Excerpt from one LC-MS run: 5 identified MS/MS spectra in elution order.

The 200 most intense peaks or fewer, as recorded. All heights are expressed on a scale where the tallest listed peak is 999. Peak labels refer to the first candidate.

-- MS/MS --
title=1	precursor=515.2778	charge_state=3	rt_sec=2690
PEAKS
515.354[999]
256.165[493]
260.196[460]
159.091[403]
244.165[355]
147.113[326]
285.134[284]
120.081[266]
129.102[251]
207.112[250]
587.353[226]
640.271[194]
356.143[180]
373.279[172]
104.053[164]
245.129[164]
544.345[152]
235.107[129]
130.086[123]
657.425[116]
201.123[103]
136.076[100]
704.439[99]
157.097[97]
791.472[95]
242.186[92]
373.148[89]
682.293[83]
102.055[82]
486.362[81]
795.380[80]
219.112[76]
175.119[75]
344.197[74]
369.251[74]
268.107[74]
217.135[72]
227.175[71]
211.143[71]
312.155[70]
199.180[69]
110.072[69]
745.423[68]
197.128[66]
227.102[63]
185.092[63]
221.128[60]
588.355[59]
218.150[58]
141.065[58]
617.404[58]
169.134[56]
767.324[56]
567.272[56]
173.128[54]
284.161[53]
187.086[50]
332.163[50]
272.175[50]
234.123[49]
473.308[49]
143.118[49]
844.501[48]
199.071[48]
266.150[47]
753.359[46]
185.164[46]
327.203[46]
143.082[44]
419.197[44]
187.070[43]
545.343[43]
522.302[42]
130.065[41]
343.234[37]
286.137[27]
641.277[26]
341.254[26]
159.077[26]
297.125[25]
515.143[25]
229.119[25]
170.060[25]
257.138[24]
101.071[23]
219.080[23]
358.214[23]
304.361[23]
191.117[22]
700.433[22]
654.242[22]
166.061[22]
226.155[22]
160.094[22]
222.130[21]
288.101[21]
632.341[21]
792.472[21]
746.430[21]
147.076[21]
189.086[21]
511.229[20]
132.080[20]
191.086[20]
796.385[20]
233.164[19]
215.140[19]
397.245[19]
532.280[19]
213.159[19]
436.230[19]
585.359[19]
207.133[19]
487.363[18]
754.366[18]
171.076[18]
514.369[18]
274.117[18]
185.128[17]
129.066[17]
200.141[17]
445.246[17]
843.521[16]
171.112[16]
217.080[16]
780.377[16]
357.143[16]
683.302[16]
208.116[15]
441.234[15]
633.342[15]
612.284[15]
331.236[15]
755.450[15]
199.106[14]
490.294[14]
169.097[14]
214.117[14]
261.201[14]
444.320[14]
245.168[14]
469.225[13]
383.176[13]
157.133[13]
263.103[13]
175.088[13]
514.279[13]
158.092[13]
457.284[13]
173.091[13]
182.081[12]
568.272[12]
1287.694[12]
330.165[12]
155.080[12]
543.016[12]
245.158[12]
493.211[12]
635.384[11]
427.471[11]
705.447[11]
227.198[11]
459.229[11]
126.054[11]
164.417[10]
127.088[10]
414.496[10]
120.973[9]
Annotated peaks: 147.113 y(1), 260.196 y(2), 373.279 y(3), 486.362 y(4), 617.404 y(5), 704.439 y(6), 791.472 y(7), 285.134 b(2), 511.229 b(4), 640.271 b(5), 753.359 b(6), 129.102 y(1)-H2O, 130.086 y(1)-NH3, 242.186 y(2)-H2O, 257.138 a(2), 312.155 int(EIS-H2O), 330.165 int(EIS), 332.163 int(SMI), 356.143 int(PEE), 358.214 int(MIL), 419.197 int(ISSM), 445.246 int(SMIL), 469.225 int(PEEI), 102.055 E immonium, 104.053 M immonium, 110.072 H immonium, 120.081 F immonium, 261.201 y(2)+i, 286.137 b(2)+i, 357.143 int(PEE)+i, 487.363 y(4)+i, 641.277 b(5)+i, 705.447 y(6)+i, 754.366 b(6)+i, 792.472 y(7)+i
Candidates: {"FHPEEISSMILLK": "99%"}
PTMs: none; Share of listed intensity explained: 32%

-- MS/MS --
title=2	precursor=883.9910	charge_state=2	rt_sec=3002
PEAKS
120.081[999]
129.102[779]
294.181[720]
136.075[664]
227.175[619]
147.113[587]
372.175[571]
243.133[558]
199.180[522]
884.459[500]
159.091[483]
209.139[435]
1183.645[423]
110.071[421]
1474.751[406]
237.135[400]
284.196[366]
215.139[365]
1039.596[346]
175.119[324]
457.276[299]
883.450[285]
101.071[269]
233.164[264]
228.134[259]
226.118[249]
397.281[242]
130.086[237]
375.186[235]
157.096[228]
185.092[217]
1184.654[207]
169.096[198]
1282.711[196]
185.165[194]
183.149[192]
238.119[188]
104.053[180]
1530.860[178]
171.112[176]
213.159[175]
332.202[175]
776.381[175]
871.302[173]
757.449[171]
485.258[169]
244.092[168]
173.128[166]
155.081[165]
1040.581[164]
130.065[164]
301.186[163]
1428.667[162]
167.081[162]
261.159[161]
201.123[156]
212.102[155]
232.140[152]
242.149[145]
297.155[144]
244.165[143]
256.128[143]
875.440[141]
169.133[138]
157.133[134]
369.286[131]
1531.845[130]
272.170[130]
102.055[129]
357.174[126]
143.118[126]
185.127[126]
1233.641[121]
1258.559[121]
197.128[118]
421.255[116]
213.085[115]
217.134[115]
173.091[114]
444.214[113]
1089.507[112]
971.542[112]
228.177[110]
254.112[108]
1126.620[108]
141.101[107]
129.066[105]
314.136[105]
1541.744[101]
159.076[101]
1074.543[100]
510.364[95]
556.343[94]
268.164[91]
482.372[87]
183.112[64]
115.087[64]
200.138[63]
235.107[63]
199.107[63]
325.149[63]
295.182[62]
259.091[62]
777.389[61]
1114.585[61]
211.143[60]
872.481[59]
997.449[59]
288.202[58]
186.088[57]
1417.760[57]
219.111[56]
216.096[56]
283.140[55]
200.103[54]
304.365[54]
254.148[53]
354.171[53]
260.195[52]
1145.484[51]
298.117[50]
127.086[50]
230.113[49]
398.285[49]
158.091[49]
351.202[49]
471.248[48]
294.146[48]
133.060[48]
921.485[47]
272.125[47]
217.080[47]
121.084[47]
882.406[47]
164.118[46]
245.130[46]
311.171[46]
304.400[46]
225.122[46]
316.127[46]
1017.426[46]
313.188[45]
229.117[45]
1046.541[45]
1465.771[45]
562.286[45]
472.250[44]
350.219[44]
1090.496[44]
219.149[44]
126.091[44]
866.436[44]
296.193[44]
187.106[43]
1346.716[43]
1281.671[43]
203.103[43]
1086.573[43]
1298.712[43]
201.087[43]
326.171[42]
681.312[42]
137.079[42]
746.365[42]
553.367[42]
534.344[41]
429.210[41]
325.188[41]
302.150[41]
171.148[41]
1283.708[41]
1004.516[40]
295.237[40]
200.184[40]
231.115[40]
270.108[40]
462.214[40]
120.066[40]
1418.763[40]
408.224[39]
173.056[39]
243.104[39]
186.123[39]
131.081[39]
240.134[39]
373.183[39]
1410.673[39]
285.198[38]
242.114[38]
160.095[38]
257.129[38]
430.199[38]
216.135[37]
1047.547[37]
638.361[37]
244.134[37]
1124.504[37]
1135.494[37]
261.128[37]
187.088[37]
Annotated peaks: 175.119 y(1), 272.170 y(2), 757.449 y(7), 872.481 y(8), 971.542 y(9), 1086.573 y(10), 1233.641 y(11), 1346.716 y(12), 1417.760 y(13), 1530.860 y(14), 237.135 b(2), 350.219 b(3), 421.255 b(4), 534.344 b(5), 1281.671 b(12), 158.091 y(1)-NH3, 332.202 b(3)-H2O, 209.139 a(2), 110.071 H immonium, 120.081 F immonium, 121.084 F immonium+i, 1418.763 y(13)+i
Candidates: {"HVLALFDVDGTLTIPR": "99%"}
PTMs: none; Share of listed intensity explained: 15%; Protein match: Phosphomannomutase (PCOR1329_LOCUS83567, A0ABN9Y8Q8)

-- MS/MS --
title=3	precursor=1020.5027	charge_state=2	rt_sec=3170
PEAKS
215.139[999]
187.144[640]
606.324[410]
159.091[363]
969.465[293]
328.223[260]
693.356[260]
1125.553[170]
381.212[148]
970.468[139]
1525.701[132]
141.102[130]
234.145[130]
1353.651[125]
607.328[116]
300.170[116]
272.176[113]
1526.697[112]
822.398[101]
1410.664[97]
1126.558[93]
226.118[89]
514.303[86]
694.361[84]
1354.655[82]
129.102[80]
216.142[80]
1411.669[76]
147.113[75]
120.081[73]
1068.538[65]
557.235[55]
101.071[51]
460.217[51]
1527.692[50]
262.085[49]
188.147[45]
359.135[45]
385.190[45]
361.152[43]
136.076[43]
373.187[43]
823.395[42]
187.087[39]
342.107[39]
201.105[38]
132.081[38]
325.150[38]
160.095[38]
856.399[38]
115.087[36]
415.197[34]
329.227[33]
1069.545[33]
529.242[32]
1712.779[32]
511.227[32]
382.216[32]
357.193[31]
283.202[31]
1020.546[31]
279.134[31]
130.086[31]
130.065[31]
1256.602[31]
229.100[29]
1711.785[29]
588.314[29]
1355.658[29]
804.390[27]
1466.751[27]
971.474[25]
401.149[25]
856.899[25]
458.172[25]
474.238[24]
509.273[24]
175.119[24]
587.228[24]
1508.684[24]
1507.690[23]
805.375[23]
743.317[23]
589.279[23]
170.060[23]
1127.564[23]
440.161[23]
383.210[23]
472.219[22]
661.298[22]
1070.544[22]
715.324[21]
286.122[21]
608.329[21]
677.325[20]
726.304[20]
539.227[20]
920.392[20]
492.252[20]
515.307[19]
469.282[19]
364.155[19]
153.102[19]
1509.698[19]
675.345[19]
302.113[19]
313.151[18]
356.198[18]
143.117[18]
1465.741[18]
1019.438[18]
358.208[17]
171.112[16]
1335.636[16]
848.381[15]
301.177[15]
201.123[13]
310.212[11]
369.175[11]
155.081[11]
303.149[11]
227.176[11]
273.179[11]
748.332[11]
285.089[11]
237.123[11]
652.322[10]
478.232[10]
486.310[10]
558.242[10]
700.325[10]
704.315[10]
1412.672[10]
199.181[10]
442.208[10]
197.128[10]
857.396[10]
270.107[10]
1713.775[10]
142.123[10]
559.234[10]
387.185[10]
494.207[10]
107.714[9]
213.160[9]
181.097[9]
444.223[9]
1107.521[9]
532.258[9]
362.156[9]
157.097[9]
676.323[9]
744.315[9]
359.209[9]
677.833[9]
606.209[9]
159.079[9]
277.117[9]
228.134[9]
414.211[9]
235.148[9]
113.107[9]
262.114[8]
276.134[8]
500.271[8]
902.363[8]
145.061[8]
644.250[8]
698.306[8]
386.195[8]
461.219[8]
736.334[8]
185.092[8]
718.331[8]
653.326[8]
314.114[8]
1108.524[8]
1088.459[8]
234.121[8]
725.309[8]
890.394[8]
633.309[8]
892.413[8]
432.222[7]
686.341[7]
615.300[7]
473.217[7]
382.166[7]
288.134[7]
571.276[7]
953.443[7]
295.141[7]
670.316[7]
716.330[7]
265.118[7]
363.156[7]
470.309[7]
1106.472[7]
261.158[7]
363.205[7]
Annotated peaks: 147.113 y(1), 234.145 y(2), 381.212 y(3), 509.273 y(4), 606.324 y(5), 693.356 y(6), 822.398 y(7), 969.465 y(8), 1068.538 y(9), 1125.553 y(10), 1256.602 y(11), 1353.651 y(12), 677.325 y(12)²⁺, 1410.664 y(13), 201.123 b(2), 129.102 y(1)-H2O, 130.086 y(1)-NH3, 363.205 y(3)-H2O, 588.314 y(5)-H2O, 675.345 y(6)-H2O, 676.323 y(6)-NH3, 804.390 y(7)-H2O, 805.375 y(7)-NH3, 1335.636 y(12)-H2O, 1507.690 y(14)-NH3, 670.316 b(6)-NH3, 286.122 int(GPM), 295.141 int(SPQ-H2O), 313.151 int(SPQ), 373.187 int(PQF), 385.190 int(PMGV), 460.217 int(SPQF), 532.258 int(PMGVF), 661.298 int(PMGVFE), 101.071 Q immonium, 120.081 F immonium, 159.091 W immonium, 160.095 W immonium+i, 235.148 y(2)+i, 382.216 y(3)+i, 386.195 int(PMGV)+i, 461.219 int(SPQF)+i, 607.328 y(5)+i, 608.329 y(5)+2i, 677.833 y(12)²⁺+i, 694.361 y(6)+i, 823.395 y(7)+i, 970.468 y(8)+i, 971.474 y(8)+2i, 1069.545 y(9)+i, 1070.544 y(9)+2i, 1126.558 y(10)+i, 1127.564 y(10)+2i, 1354.655 y(12)+i, 1355.658 y(12)+2i, 1411.669 y(13)+i, 1412.672 y(13)+2i, 1508.684 y(14)-NH3+i, 1509.698 y(14)-NH3+2i
Candidates: {"TVIW(ox)NGPMGVFESPQFSK": "99%"}
PTMs: oxidation on W4; Share of listed intensity explained: 44%; Protein match: Phosphoglycerate kinase (PCOR1329_LOCUS52470, A0ABN9UWW8)

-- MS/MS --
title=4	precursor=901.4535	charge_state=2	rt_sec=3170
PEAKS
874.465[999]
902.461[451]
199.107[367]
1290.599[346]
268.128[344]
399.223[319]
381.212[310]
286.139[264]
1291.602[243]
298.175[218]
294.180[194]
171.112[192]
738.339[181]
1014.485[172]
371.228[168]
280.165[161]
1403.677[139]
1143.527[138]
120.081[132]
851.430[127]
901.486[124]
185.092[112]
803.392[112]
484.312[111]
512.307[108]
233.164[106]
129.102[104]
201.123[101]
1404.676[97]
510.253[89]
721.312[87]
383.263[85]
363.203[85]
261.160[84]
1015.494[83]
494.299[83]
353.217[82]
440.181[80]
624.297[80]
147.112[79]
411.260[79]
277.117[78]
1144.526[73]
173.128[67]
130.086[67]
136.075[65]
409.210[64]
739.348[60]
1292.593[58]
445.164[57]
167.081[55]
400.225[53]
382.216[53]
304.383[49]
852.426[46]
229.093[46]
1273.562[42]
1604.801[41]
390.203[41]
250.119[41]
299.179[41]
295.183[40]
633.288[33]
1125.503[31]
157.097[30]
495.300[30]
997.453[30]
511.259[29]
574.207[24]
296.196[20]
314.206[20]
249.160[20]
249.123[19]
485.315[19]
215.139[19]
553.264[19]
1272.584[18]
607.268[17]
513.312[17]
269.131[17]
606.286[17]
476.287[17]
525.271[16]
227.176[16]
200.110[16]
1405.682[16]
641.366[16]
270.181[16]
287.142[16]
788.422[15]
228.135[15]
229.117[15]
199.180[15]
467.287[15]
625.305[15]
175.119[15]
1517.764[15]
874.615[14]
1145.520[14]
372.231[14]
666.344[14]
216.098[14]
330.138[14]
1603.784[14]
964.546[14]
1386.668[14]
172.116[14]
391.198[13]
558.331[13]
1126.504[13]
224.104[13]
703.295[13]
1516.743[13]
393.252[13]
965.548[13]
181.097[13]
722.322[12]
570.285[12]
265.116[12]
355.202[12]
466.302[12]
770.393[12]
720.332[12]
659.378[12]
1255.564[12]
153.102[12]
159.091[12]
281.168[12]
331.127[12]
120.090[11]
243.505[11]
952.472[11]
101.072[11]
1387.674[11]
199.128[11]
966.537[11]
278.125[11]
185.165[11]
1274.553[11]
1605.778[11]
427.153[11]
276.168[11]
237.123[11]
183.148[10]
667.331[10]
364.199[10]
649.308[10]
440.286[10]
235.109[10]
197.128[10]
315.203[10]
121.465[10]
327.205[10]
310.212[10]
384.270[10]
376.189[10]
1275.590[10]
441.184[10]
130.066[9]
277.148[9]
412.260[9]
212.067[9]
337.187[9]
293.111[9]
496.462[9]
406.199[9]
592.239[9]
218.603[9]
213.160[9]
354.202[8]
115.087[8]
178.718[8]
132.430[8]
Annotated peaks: 147.112 y(1), 294.180 y(2), 409.210 y(3), 510.253 y(4), 624.297 y(5), 738.339 y(6), 851.430 y(7), 1014.485 y(8), 1143.527 y(9), 1290.599 y(10), 1403.677 y(11), 1603.784 y(13), 199.107 b(2), 286.139 b(3), 399.223 b(4), 512.307 b(5), 659.378 b(6), 788.422 b(7), 129.102 y(1)-H2O, 130.086 y(1)-NH3, 276.168 y(2)-H2O, 391.198 y(3)-H2O, 606.286 y(5)-H2O, 607.268 y(5)-NH3, 720.332 y(6)-H2O, 721.312 y(6)-NH3, 997.453 y(8)-NH3, 1272.584 y(10)-H2O, 1273.562 y(10)-NH3, 1386.668 y(11)-NH3, 181.097 b(2)-H2O, 268.128 b(3)-H2O, 381.212 b(4)-H2O, 494.299 b(5)-H2O, 641.366 b(6)-H2O, 171.112 a(2), 371.228 a(4), 484.312 a(5), 157.097 int(PS-CO), 167.081 int(PS-H2O), 173.128 int(SL-CO), 185.092 int(PS), 199.180 int(LI-CO), 201.123 int(SL), 216.098 int(NT), 227.176 int(LI), 228.135 int(IN), 229.093 int(NN), 233.164 int(IF-CO), 249.123 int(FE-CO), 261.160 int(IF), 265.116 int(EY-CO), 277.117 int(FE), 280.165 int(PSL-H2O), 293.111 int(EY), 296.196 int(SLI-H2O), 298.175 int(PSL), 314.206 int(SLI), 330.138 int(NNT), 390.203 int(IFE), 406.199 int(EYI), 411.260 int(PSLI), 440.181 int(FEY), 445.164 int(NNTD), 553.264 int(IFEY), 558.331 int(PSLIF), 120.081 F immonium, 136.075 Y immonium, 172.116 a(2)+i, 200.110 b(2)+i, 269.131 b(3)-H2O+i, 281.168 int(PSL-H2O)+i, 287.142 b(3)+i, 295.183 y(2)+i, 299.179 int(PSL)+i, 372.231 a(4)+i, 382.216 b(4)-H2O+i, 400.225 b(4)+i, 412.260 int(PSLI)+i, 441.184 int(FEY)+i, 485.315 a(5)+i, 495.300 b(5)-H2O+i, 511.259 y(4)+i, 513.312 b(5)+i, 625.305 y(5)+i, 722.322 y(6)-NH3+i, 739.348 y(6)+i, 852.426 y(7)+i, 1015.494 y(8)+i, 1144.526 y(9)+i, 1145.520 y(9)+2i, 1291.602 y(10)+i, 1387.674 y(11)-NH3+i, 1404.676 y(11)+i, 1405.682 y(11)+2i
Candidates: {"TPSLIFEYINNTDFK": "99%"}
PTMs: none; Share of listed intensity explained: 71%; Protein match: non-specific serine/threonine protein kinase (PCOR1329_LOCUS83824, A0ABN9YCI4)

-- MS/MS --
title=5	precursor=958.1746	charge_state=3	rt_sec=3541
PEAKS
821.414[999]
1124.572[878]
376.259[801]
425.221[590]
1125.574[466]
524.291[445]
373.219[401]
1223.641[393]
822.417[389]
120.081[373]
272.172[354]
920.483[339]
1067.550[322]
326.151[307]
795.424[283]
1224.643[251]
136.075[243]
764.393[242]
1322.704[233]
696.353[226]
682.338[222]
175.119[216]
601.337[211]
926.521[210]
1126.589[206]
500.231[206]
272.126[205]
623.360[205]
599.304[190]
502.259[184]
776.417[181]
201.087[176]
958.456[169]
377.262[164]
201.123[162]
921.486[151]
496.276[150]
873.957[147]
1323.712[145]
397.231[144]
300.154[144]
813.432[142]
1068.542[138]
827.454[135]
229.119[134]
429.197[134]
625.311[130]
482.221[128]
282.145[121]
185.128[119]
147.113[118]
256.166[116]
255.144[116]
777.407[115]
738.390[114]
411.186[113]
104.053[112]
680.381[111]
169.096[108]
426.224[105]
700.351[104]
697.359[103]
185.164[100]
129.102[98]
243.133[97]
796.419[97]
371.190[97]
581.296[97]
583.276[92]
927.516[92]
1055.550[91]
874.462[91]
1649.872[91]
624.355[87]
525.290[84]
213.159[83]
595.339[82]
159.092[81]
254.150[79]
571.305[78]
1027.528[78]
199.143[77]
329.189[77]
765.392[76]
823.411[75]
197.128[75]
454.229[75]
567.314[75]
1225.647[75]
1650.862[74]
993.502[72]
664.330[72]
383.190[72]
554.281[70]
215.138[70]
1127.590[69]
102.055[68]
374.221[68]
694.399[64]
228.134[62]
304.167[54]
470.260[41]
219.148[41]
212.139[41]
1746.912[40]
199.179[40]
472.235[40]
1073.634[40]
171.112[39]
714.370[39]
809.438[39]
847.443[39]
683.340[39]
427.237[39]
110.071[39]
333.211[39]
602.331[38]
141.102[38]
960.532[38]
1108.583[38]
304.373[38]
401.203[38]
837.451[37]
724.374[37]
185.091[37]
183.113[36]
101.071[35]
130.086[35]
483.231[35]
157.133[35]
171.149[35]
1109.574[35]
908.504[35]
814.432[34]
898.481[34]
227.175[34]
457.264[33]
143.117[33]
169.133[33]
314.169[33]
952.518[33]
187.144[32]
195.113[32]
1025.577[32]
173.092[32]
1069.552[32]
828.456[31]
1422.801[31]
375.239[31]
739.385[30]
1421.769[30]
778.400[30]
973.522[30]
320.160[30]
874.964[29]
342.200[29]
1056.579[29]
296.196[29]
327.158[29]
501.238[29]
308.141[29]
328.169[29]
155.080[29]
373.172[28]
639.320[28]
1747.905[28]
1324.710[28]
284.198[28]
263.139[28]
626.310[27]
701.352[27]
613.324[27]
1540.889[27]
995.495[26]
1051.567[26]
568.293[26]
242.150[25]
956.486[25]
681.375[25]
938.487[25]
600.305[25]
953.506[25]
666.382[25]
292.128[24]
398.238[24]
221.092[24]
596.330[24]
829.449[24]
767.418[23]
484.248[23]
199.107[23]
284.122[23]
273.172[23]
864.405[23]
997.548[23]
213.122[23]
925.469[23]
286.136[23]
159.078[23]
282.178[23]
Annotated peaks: 175.119 y(1), 272.172 y(2), 373.219 y(3), 502.259 y(4), 601.337 y(5), 764.393 y(6), 821.414 y(7), 920.483 y(8), 1067.550 y(9), 1124.572 y(10), 1322.704 y(12), 1421.769 y(13), 1746.912 y(16), 873.957 y(16)²⁺, 229.119 b(2), 300.154 b(3), 429.197 b(4), 500.231 b(5), 599.304 b(6), 700.351 b(7), 813.432 b(8), 926.521 b(9), 1055.550 b(10), 1223.641 b(12), 1649.872 b(16), 255.144 y(2)-NH3, 484.248 y(4)-H2O, 554.281 y(10)-NH3²⁺, 282.145 b(3)-H2O, 411.186 b(4)-H2O, 482.221 b(5)-H2O, 581.296 b(6)-H2O, 682.338 b(7)-H2O, 795.424 b(8)-H2O, 908.504 b(9)-H2O, 1108.583 b(11)-H2O, 102.055 a(1), 201.123 a(2), 401.203 a(4), 571.305 a(6), 141.102 int(AP-CO), 143.117 int(VA-CO), 169.096 int(AP), 171.112 int(VA), 171.149 int(VV-CO), 173.092 int(AE-CO), 187.144 int(TI-CO), 195.113 int(PP), 197.128 int(TI-H2O), 199.107 int(TP), 199.143 int(VV), 199.179 int(IL-CO), 201.087 int(AE), 215.138 int(TI), 221.092 int(GY), 227.175 int(IL), 243.133 int(LE), 256.166 int(VVG), 263.139 int(YV), 272.126 int(AEA), 304.167 int(VGF), 314.169 int(LEA), 320.160 int(VGY), 326.151 int(PPM), 328.169 int(PMV), 371.190 int(VAEA), 425.221 int(PPMV), 427.237 int(PMVV), 457.264 int(TILE), 524.291 int(PPMVV), 623.360 int(PPMVVV), 104.053 M immonium, 120.081 F immonium, 136.075 Y immonium, 273.172 y(2)+i, 374.221 y(3)+i, 426.224 int(PPMV)+i, 501.238 b(5)+i, 525.290 int(PPMVV)+i, 600.305 b(6)+i, 683.340 b(7)-H2O+i, 701.352 b(7)+i, 765.392 y(6)+i, 814.432 b(8)+i, 822.417 y(7)+i, 874.462 y(16)²⁺+i, 874.964 y(16)²⁺+2i, 921.486 y(8)+i, 1125.574 y(10)+i, 1224.643 b(12)+i, 1225.647 b(12)+2i, 1323.712 y(12)+i, 1324.710 y(12)+2i, 1650.862 b(16)+i, 1747.905 y(16)+i
Candidates: {"EVAEAVTILEAPPMVVVGFVGYVETPR": "99%"}
PTMs: none; Share of listed intensity explained: 67%

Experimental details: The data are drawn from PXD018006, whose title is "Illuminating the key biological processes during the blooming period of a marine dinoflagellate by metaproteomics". In terms of species, the sample is from Prorocentrum donghaiense. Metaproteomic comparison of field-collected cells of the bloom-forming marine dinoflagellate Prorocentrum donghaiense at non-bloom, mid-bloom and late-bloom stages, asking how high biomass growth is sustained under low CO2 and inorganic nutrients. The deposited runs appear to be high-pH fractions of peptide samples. Sample details: material: cells (field phytoplankton); setting: coastal sea, dinoflagellate bloom area; extract: tryptic peptides, high-pH reversed-phase fraction. The proteins were cleaved with trypsin. Instrument: Q Exactive HF (fragmentation by HCD).